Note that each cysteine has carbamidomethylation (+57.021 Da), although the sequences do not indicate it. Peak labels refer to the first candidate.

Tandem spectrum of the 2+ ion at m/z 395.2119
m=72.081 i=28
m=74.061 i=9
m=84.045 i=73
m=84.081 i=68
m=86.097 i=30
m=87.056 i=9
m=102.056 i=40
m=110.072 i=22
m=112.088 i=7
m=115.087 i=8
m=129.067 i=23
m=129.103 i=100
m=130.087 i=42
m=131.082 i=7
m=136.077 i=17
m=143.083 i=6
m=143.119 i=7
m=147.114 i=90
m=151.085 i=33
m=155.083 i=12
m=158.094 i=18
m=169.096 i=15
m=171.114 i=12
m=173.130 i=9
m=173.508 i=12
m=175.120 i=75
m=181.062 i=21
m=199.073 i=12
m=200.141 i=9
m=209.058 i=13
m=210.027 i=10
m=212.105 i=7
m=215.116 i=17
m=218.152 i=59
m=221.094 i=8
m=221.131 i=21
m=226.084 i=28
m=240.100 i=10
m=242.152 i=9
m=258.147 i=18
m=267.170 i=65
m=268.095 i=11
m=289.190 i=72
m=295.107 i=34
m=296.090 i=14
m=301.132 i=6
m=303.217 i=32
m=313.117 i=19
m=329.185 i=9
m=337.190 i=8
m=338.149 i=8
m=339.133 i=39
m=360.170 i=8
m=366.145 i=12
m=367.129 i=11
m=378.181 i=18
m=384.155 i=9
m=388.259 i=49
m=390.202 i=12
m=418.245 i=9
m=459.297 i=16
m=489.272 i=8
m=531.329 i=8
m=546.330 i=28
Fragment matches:
mz,ion
147.114,y1
218.152,y2
289.190,y3
388.259,y4
459.297,y5
546.330,y6
129.103,y1-H2O
130.087,y1-NH3
200.141,y2-H2O
226.084,b2-H2O
313.117,b3-H2O
384.155,b4-H2O
102.056,a1
242.152,internal AVA
258.147,internal SAV
329.185,internal SAVA
72.081,V immonium
84.045,E-H2O immonium
84.081,K-NH3 immonium
87.056,N immonium
Match: ENSAVAAK
How sure: 0.99
Not ruled out: none
Mods: none | Molecular formula: C32H56N10O13 | Backbone bonds with an ion: 6 of 7 | Species: Saccharomyces cerevisiae

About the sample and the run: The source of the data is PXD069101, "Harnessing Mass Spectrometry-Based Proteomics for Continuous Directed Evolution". The origin of the sample is Saccharomyces cerevisiae. The sample: method: nano C18 LC, Orbitrap Fusion DDA, label-free. Enzyme: trypsin. Fragmentation technique: HCD.